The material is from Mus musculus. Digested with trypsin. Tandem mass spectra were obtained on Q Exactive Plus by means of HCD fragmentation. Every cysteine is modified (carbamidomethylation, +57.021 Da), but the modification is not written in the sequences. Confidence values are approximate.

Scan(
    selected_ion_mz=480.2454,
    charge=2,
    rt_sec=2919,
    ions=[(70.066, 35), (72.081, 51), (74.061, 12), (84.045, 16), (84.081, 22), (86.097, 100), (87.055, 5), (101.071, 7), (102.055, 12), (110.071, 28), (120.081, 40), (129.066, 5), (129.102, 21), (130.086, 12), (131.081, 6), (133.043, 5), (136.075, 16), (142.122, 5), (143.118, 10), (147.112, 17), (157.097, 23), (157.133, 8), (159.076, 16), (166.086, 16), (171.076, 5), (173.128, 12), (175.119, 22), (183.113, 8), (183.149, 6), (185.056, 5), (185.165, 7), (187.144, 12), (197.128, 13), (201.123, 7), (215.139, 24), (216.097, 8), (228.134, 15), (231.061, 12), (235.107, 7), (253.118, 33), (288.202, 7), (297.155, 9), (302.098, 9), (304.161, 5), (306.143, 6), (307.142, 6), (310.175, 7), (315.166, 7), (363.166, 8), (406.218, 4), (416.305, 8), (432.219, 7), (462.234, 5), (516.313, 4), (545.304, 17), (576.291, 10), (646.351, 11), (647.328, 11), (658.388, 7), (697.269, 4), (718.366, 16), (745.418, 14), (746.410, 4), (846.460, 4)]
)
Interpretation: DDALIQER
Estimated confidence: 99%
Mods: none
Calculated mass: 958.4720 Da
Error: +4.4 ppm
Observed mass: 958.476 Da
Order not shown by the fragments: none
Assigned peaks:
y1+	175.119
y2+	304.161
y3+	432.219
y4+	545.304
y5+	658.388
b2+	231.061
b3+	302.098
immonium E-H2O	84.045
immonium L/I	86.097
immonium Q	101.071
immonium E	102.055